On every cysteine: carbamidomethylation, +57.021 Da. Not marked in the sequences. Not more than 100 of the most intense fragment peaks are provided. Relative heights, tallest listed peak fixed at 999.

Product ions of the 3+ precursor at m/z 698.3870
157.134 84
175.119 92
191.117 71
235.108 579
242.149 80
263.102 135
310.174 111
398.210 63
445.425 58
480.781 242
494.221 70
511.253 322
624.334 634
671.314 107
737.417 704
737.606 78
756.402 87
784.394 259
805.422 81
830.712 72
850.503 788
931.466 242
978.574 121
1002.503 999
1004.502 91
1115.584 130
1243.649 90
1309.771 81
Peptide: DFASLHLFALQLLINSYK - 0.99
PTMs: none
Error: +1.7 ppm
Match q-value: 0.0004
Precursor neutral mass: 2092.139 Da
Order taken from the database: D1-F2, A3-H6, N15-S16, Y17-K18
Ions assigned: 310.174 -> y2 +YK; 511.253 -> y4 +NS; 624.334 -> y5 +I; 737.417 -> y6 +L; 850.503 -> y7 +L; 978.574 -> y8 +Q; 263.102 -> b2 +DF; 671.314 -> b6; 784.394 -> b7 +L; 931.466 -> b8 +F; 1002.503 -> b9 +A; 1115.584 -> b10 +L; 1243.649 -> b11 +Q; 494.221 -> y4-NH3; 480.781 -> y8-H2O²⁺; 235.108 -> a2; 756.402 -> a7; 242.149 -> internal-LQ

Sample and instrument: The specimen is from Nematostella vectensis. Proteins were digested with trypsin. Instrument: Q Exactive. Processing: isotope clusters collapsed and converted to charge 1; other peaks left as measured.